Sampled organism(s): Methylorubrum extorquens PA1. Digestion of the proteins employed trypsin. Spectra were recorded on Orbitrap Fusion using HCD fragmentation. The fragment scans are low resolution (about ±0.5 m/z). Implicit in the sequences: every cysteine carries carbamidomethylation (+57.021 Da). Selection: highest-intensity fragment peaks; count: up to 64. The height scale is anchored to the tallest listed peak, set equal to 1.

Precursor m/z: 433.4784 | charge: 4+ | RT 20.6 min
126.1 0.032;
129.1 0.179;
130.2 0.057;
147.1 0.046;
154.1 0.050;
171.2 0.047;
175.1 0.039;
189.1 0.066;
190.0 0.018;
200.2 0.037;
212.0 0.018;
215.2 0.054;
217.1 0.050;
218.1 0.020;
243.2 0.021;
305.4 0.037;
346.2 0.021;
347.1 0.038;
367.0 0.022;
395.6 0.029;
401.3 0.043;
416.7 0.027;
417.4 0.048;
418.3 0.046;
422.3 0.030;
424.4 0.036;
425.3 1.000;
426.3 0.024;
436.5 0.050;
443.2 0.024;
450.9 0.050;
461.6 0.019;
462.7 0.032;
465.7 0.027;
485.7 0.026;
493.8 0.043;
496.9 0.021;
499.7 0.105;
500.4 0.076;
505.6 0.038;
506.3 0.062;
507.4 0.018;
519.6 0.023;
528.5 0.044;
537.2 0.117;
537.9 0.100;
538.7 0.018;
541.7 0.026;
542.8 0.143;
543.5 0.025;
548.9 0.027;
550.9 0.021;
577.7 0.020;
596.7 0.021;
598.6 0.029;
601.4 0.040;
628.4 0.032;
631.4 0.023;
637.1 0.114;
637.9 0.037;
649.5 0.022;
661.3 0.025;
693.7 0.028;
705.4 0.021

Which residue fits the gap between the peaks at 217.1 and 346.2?
The observed gap, 129.1, agrees with the residue mass of glutamate (E), 129.0.

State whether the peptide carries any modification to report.
Modifications to report: none.

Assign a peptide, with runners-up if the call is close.
SEEIAKSDRPELASAK [99%]

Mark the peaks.
129.1 y1-H2O
147.1 y1
217.1 b2
346.2 b3
425.3 y12(3+)
537.2 y10(2+)
542.8 y15-H2O(3+)
637.1 y12(2+)

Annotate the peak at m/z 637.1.
The peak at m/z 637.1 is y12(2+): the last 12 residues (AKSDRPELASAK), charge 2+.

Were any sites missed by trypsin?
n = 1; after K6.